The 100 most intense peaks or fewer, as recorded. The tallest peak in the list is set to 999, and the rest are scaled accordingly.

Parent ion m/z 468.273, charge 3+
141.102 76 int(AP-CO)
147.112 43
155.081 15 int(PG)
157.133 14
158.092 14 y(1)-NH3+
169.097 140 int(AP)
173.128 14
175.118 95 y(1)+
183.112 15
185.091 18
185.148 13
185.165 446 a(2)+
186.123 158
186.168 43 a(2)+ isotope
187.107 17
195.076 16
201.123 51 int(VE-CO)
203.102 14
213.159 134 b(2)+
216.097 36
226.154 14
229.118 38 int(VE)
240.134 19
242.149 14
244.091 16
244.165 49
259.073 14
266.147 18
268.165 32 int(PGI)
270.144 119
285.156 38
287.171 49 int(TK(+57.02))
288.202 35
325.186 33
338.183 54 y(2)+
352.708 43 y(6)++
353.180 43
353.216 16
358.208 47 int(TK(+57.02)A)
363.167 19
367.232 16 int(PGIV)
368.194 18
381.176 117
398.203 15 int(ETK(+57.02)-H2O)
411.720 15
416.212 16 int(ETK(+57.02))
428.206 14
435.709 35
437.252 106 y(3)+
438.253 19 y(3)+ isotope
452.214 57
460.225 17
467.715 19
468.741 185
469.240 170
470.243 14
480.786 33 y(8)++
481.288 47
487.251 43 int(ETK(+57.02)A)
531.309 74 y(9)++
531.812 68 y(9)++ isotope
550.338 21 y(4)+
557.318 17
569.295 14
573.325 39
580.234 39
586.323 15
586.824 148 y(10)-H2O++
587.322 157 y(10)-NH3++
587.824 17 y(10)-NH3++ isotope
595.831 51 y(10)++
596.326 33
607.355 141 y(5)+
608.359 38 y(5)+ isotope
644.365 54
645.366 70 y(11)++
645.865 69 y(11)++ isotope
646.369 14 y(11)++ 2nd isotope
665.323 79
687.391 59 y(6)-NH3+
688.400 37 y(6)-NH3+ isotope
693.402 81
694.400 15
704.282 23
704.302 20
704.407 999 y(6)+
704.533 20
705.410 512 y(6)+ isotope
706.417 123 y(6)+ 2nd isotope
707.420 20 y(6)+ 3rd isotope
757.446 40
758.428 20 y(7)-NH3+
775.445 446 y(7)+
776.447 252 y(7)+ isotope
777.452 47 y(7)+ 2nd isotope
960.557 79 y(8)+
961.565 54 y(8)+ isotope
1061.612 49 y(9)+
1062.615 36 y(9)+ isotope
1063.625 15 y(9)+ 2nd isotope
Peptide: IVETK(+57.02)APGIVYR (prob. 90%)
Modified residues: carbamidomethylation on K5; Intensity explained: 72%; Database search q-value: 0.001; Protein's organism: Bdellovibrio bacteriovorus; Precursor neutral mass: 1401.797 Da

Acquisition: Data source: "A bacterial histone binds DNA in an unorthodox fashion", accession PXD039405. Experimental condition: organism: Bdellovibrio bacteriovorus; material: cells; extract: whole cell extract; method: Q Exactive, HCD, 120 min gradient. Proteolytic enzyme: trypsin. Spectra were acquired by HCD fragmentation.